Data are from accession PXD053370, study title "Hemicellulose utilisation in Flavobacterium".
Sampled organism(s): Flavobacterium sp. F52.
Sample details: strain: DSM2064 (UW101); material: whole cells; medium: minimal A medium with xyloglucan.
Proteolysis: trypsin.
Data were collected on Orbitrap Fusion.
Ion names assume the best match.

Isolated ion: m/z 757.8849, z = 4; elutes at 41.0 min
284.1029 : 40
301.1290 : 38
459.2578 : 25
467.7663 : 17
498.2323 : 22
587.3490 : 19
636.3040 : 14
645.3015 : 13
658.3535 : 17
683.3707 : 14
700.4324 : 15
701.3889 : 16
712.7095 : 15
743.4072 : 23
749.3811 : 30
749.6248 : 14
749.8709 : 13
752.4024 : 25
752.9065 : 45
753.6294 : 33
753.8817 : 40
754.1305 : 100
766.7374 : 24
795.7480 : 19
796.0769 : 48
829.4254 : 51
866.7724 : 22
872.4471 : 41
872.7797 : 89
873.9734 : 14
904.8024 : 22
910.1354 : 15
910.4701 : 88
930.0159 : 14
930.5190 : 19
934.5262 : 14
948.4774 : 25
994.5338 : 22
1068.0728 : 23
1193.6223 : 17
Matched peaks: 459.2578: y4 | 587.3490: y5 +K | 700.4324: y6 +I | 934.5262: y8 +SF | 467.7663: y8 2+ | 752.4024: y13 2+ | 930.0159: y16 2+ +INK | 994.5338: y17 2+ +E | 1068.0728: y18 2+ +F | 766.7374: y19 3+ +Y | 795.7480: y20 3+ +S | 829.4254: y21 3+ +T | 872.4471: y22 3+ +E | 910.1354: y23 3+ +I | 301.1290: b2 +WN | 743.4072: y13-H2O 2+ | 284.1029: b2-NH3 | 753.6294: precursor-NH3 4+ | 752.9065: y13 2+ isotope | 753.8817: precursor-NH3 4+ isotope | 754.1305: precursor-NH3 4+ 2nd isotope | 796.0769: y20 3+ isotope | 872.7797: y22 3+ isotope | 930.5190: y16 2+ isotope
Putative IDs:
1) WNIETSYFEINKPETIESFIKPNTK [99%]
PTMs: none
Chemical formula: C140H210N32O43
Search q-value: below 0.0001
Protein: O-succinylhomoserine sulfhydrylase (metZ, A0AAC9D0M1)
Location: 125-149
Stretches of unproven order: W1-N2, I10-K12, P13-E17, S18-F19, P22-K25